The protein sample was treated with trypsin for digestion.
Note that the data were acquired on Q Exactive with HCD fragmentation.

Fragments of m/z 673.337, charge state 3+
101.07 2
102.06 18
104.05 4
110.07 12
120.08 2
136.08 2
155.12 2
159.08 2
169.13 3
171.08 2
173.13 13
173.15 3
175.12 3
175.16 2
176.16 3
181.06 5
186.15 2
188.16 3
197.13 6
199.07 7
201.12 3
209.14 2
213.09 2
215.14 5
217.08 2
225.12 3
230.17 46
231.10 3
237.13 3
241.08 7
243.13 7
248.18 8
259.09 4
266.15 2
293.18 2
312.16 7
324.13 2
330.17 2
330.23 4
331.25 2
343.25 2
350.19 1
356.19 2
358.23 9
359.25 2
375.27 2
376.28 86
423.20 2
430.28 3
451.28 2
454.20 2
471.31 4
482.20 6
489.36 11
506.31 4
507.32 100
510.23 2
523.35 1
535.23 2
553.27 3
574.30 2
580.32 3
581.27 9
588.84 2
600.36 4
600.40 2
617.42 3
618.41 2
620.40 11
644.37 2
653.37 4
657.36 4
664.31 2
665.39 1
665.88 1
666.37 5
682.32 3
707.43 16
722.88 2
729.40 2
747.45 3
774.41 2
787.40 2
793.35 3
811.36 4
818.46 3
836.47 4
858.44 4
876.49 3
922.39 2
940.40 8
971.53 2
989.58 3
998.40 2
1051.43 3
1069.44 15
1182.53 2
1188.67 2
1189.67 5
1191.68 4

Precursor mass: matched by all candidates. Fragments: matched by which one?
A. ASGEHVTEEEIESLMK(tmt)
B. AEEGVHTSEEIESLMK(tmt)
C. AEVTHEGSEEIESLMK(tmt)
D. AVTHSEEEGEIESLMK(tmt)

Answer: A

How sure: secure, 99%
Peak assignments:
102.06  imm E
104.05  imm M
110.07  imm H
159.08  b2
173.13  internal VT-CO
199.07  internal ES-H2O
201.12  internal VT
209.14  internal HV-CO
213.09  internal TE-H2O
215.14  internal EI-CO
217.08  internal ES
225.12  internal EI-H2O
230.17  cleaved tag
231.10  internal TE
237.13  internal HV
241.08  internal EE-H2O
243.13  internal EI
259.09  internal EE
312.16  internal VTE-H2O
324.13  internal GEH
330.17  internal VTE
359.25  y1-NH3
376.28  y1
423.20  internal GEHV
454.20  a5
482.20  b5
507.32  y2
535.23  b10^2
553.27  a6
581.27  b6
620.40  y3
664.31  b7-H2O
682.32  b7
707.43  y4
793.35  b8-H2O
811.36  b8
818.46  y5-H2O
836.47  y5
922.39  b9-H2O
940.40  b9
1051.43  b10-H2O
1069.44  b10
1182.53  b11